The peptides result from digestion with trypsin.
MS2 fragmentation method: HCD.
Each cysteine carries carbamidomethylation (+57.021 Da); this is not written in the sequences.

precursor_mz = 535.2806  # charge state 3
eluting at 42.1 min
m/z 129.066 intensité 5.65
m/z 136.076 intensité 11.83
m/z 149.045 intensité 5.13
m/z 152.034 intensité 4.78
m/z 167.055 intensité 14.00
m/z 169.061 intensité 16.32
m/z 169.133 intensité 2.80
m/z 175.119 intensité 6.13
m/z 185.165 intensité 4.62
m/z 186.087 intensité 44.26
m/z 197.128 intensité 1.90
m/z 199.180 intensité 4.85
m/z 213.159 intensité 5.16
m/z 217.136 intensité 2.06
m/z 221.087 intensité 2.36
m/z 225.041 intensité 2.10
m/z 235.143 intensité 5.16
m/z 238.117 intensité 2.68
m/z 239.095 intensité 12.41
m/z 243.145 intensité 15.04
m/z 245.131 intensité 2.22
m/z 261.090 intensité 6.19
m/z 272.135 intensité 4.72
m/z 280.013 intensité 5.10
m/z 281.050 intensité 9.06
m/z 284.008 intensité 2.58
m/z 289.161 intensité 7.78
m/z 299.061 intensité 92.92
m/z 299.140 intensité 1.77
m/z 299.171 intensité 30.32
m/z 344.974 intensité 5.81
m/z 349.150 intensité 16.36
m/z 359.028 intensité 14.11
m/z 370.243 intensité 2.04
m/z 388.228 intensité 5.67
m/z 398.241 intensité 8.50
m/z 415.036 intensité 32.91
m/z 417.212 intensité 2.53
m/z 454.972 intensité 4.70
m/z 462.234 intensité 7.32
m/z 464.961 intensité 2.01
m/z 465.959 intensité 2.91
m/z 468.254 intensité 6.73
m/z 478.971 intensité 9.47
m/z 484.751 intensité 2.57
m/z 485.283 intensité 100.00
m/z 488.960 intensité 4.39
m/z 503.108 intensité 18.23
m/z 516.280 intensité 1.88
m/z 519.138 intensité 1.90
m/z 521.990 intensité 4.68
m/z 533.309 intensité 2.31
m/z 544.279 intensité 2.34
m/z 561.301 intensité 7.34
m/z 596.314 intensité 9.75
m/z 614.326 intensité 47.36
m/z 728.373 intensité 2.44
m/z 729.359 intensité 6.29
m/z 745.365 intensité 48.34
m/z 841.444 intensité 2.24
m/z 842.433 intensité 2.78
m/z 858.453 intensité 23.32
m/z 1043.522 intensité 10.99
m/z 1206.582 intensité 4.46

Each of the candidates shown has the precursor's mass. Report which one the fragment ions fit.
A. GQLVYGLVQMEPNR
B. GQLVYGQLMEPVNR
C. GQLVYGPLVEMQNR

B fits best.

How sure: high, 99%
Interpreted peaks: 136.08 [imm Y]; 169.06 [b2-NH3]; 169.13 [internal-PV-CO]; 175.12 [y1]; 185.17 [internal-LV-CO]; 186.09 [b2]; 197.13 [internal-PV]; 213.16 [internal-LV]; 217.14 [internal-LM-CO]; 243.15 [y4²⁺]; 245.13 [internal-LM]; 261.09 [internal-ME]; 272.14 [y2-NH3]; 289.16 [y2]; 299.17 [b3]; 349.15 [internal-YGQ]; 370.24 [a4]; 388.23 [y3]; 398.24 [b4]; 462.23 [internal-YGQL]; 468.25 [y4-NH3]; 484.75 [y8-H2O²⁺]; 485.28 [y4]; 533.31 [a5]; 544.28 [b5-NH3]; 561.30 [b5]; 596.31 [y5-H2O]; 614.33 [y5]; 728.37 [b7-H2O]; 729.36 [b7-NH3]; 745.37 [y6]; 841.44 [b8-H2O]; 842.43 [b8-NH3]; 858.45 [y7]; 1043.52 [y9]; 1206.58 [y10]